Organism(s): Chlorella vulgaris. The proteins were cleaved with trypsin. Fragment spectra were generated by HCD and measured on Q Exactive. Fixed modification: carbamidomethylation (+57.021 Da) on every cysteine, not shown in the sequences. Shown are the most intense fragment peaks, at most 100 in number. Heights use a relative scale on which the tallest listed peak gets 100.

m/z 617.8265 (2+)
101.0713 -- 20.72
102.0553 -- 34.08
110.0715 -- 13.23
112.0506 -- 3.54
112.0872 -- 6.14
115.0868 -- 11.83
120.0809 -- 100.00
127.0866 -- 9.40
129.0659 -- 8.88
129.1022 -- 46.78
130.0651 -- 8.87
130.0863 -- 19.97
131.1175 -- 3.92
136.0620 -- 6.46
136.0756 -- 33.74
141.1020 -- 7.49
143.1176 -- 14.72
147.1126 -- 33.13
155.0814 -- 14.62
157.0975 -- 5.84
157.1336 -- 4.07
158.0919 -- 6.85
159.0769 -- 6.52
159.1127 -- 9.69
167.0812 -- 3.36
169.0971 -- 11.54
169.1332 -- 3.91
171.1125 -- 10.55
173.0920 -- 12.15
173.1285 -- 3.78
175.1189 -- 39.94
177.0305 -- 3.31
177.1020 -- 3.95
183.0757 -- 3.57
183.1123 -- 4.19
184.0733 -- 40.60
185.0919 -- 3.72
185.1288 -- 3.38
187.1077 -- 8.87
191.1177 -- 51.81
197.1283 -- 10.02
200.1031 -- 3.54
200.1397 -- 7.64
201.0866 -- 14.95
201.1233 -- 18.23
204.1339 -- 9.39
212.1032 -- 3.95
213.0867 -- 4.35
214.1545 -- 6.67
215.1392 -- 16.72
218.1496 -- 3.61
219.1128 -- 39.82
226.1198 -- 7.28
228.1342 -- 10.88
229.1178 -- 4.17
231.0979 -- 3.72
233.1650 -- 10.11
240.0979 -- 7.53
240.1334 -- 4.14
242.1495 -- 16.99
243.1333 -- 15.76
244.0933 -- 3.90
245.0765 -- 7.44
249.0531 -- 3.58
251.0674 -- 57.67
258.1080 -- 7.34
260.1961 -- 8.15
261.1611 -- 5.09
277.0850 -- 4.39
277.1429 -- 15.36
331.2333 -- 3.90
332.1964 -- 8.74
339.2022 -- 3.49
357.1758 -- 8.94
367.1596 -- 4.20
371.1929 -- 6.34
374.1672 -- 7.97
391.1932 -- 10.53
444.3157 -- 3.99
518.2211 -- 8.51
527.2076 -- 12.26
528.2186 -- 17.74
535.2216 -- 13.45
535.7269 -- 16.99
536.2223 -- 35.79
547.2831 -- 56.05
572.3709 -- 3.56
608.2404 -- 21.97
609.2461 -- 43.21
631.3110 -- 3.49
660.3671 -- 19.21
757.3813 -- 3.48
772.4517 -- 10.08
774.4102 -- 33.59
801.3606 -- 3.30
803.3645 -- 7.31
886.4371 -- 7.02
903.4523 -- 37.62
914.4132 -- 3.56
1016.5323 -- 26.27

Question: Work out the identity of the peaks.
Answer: 175.1189 = y1 +R | 391.1932 = y3 +TD | 547.2831 = y5 +GV | 660.3671 = y6 +L | 774.4102 = y7 +N | 903.4523 = y8 +E | 1016.5323 = y9 +L | 219.1128 = b2 +AF | 332.1964 = b3 +L | 158.0919 = y1-NH3 | 374.1672 = y3-NH3 | 757.3813 = y7-NH3 | 191.1177 = a2 | 357.1758 = int. LEN | 102.0553 = E immonium | 112.0872 = R-NH3 immonium | 120.0809 = F immonium

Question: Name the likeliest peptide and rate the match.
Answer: AFLENLGVTDR - 99%

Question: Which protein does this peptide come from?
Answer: Uncharacterized protein (D9Q98_000265, A0A9D4TXW2), residues 131 to 141.

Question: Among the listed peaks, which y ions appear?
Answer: y1, y3, y5, y6, y7, y8 and y9.

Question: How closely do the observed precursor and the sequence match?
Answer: The calculated value is m/z 617.8250, and the resulting error is +2.5 ppm.

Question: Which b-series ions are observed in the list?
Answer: b2 and b3.